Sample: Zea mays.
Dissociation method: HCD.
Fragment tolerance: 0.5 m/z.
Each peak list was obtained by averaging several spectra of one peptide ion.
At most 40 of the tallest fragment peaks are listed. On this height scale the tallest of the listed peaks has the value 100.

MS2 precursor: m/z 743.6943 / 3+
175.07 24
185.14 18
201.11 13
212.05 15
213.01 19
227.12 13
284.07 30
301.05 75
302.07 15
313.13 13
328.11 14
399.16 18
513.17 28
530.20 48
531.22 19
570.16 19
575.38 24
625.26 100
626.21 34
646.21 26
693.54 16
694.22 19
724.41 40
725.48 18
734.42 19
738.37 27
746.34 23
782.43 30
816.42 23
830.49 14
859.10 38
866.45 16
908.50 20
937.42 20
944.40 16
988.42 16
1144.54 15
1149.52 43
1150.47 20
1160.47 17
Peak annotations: y1 at 175.07; y3 at 399.16; y5 at 625.26; y5++ at 313.13; y6 at 738.37; y7 at 866.45; y8 at 937.42; y10 at 1149.52; y10++ at 575.38; y13++ at 724.41; y15++ at 830.49; y16++ at 859.10; y17++ at 908.50; b2 at 301.05; b4 at 513.17; b5 at 570.16; b14++ at 746.34; b11-NH3 at 1160.47; y5 isotope at 626.21; y10 isotope at 1150.47
Shortlist:
1. YHIVGPDPNSPDAQLPESHR (0.99)
Modified residues: none
Chemical formula: C97H145N29O32
Share of listed intensity explained: 60%